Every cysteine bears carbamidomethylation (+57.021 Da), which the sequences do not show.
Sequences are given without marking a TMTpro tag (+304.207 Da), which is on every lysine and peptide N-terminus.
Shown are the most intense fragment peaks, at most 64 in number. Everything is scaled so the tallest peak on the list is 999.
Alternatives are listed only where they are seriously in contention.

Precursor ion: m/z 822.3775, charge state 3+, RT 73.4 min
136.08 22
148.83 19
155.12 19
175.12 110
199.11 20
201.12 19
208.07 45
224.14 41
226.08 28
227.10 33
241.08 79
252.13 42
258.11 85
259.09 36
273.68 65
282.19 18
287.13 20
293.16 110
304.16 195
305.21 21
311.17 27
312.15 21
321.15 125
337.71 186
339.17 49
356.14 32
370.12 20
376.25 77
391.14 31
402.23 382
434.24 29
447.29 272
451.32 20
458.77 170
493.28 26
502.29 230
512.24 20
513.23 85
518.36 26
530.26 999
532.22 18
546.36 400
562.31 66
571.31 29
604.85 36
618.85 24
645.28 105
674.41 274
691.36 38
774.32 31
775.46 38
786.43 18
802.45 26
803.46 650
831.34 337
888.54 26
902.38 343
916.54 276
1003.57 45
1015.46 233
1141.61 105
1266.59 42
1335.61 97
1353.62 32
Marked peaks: y1 +R = 175.12; y2 +E = 304.16; y4 +PE = 530.26; y5 +D = 645.28; y6 +E = 774.32; y7 +G = 831.34; y8 +A = 902.38; y9 +L = 1015.46; b1 +A = 376.25; b2 +A = 447.29; b3 +V = 546.36; b4 +Q = 674.41; b5 +E = 803.46; b6 +L = 916.54; b7 +S = 1003.57; y2-NH3 = 287.13; y4-H2O = 512.24; y4-NH3 = 513.23; b5-NH3 = 786.43; a3 = 518.36; a5 = 775.46; a6 = 888.54; int(PE-CO) = 199.11; int(LS) = 201.12; int(PE) = 227.10; int(EE-H2O) = 241.08; int(QE) = 258.11; int(EE) = 259.09; int(PEE) = 356.14; tag ion = 305.21
Proposed sequence: AAVQELSS[Phospho]S[Phospho]ILAGEDPEER, 0.95
Formula: C91[13C]7H164N24[15N]2O43P2 | Precursor error: +0.4 ppm | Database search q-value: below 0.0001 | Protein: Presenilin-1 (PSEN1, P49768) | Position in protein: 359-377 | Order not fixed by the main ion series: S8-I10, P16-E17

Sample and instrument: The sample under study is from Homo sapiens. Sample conditions: strain: RPE1; material: cells; tmt mix: wild type and Cdh1 mutant, barasertib and untreated. enzyme=trypsin. The measurements used Orbitrap Eclipse as the mass spectrometer and HCD for fragmentation.